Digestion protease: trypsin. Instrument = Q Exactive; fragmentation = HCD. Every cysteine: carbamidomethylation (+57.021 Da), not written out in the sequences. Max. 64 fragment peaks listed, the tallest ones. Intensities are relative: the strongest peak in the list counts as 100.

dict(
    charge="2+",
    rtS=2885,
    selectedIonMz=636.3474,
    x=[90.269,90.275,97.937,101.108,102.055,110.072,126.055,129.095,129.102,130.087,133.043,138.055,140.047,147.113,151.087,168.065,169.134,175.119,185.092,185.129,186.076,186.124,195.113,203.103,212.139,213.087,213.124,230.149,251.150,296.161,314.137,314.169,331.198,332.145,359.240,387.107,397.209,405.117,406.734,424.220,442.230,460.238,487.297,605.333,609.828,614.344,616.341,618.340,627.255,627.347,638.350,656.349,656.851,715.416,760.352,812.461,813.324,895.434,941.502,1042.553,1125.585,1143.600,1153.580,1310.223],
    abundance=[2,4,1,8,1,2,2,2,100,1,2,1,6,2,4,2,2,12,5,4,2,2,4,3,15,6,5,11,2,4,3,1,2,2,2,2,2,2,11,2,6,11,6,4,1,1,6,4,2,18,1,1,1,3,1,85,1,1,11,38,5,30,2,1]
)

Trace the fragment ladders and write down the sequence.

Neutral mass 1270.680 Da (precursor m/z 636.3474, 2+).

y ladder as read from the C-terminus, with water plus a proton (19.018) as the base:
y1 175.119: +156.101 = R
y3 359.240: +184.121 = perhaps A + L/I (order unknown)
y4 487.297: +128.057 = Q
y5 616.341: +129.044 = E
y7 812.461: +196.120 = perhaps P + V (order unknown)
y8 941.502: +129.041 = E
y9 1042.553: +101.051 = T
y10 1143.600: +101.047 = T
Spacing between the final y ion and MH+: 128.09 = K

With a proton (1.007) as the starting point, the b ladder from the N-terminus reads:
b2 230.149: +229.142 = perhaps K + T (order unknown)
b3 331.198: +101.049 = T
b4 460.238: +129.040 = E

Reading, N- to C-terminus: KTTE[gap 196.120]EQ[gap 184.121]R (unresolved stretches are given as masses).

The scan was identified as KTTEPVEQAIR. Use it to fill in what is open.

196.120 Da is PV, whose residues add up to 196.121.
184.121 Da is AI, whose residues add up to 184.121.
The whole peptide comes to 1270.688 Da, against 1270.680 measured.

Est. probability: 0.90
Peak labels: 812.461 y7 | 1042.553 y9 | 1143.600 y10 | 627.347 parent-H2O++ | 212.139 b2-H2O | 175.119 y1 | 941.502 y8 | 230.149 b2 | 460.238 b4 | 406.734 y7++ | 101.108 a1 | 442.230 b4-H2O | 487.297 y4 | 616.341 y5 | 1125.585 y10-H2O | 185.092 TT-H2O internal | 213.124 b2-NH3 | 185.129 AI internal | 203.103 TT internal | 314.137 TTE-H2O internal | 332.145 TTE internal | 359.240 y3 | 331.198 b3 | 102.055 immonium E | 314.169 b3-NH3 | 638.350 b6-H2O